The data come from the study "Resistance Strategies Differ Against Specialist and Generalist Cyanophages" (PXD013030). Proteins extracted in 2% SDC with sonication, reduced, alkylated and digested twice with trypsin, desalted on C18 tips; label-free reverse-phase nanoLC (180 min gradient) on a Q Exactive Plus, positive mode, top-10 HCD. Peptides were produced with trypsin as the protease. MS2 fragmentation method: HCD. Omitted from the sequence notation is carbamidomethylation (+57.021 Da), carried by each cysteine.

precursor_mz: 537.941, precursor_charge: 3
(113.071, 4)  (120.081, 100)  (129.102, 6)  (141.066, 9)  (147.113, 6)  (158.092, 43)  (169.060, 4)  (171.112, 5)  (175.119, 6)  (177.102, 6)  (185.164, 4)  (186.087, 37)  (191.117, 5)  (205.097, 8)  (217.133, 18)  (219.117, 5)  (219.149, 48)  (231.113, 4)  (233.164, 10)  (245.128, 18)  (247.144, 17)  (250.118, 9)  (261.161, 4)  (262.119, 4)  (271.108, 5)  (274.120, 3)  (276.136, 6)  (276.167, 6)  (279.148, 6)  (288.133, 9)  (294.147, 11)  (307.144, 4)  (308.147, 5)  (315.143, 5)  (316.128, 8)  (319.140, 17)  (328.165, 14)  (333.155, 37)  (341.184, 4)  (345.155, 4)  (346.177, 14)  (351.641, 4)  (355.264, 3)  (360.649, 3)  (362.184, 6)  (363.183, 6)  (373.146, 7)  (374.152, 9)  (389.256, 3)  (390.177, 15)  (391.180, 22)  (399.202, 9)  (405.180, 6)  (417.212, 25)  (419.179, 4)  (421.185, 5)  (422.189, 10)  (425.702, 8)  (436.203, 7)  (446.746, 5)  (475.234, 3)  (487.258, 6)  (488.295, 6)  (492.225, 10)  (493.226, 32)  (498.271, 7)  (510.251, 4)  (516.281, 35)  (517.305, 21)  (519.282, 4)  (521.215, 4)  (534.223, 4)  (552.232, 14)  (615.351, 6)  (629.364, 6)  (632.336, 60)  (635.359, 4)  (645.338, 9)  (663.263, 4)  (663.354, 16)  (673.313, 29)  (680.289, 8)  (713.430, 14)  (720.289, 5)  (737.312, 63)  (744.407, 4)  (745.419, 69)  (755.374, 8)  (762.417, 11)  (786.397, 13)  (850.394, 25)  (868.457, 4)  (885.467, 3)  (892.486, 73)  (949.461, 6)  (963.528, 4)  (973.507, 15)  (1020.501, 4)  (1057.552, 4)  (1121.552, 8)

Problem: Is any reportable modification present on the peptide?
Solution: Yes. To be listed: oxidation on M13.

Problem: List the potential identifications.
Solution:
  VFPFTAVIGQEEM[Oxidation]K [confident, 99%]

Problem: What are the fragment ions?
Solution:
immonium F: 120.081
y(1)-H2O: 129.102
y(1): 147.113
a(2): 219.149
b(2): 247.144
y(2)-H2O: 276.136
y(2): 294.147
int(PFT-H2O): 328.165
int(PFT): 346.177
y(6)-NH3(2+): 360.649
y(3)-H2O: 405.180
int(PFTA): 417.212
y(7)(2+): 425.702
y(8)(2+): 475.234
int(PFTAV): 516.281
y(4)-H2O: 534.223
y(4): 552.232
int(PFTAVI): 629.364
b(6)-H2O: 645.338
y(5)-NH3: 663.263
b(6): 663.354
y(6)-CH4SO: 673.313
y(5): 680.289
y(6)-NH3: 720.289
y(6): 737.312
b(7)-H2O: 744.407
b(7): 762.417
y(7)-CH4SO: 786.397
y(7): 850.394
y(8)-CH4SO: 885.467
y(8): 949.461
y(9): 1020.501
y(10)-CH4SO: 1057.552
y(10): 1121.552

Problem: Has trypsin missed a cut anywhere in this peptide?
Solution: Zero missed sites.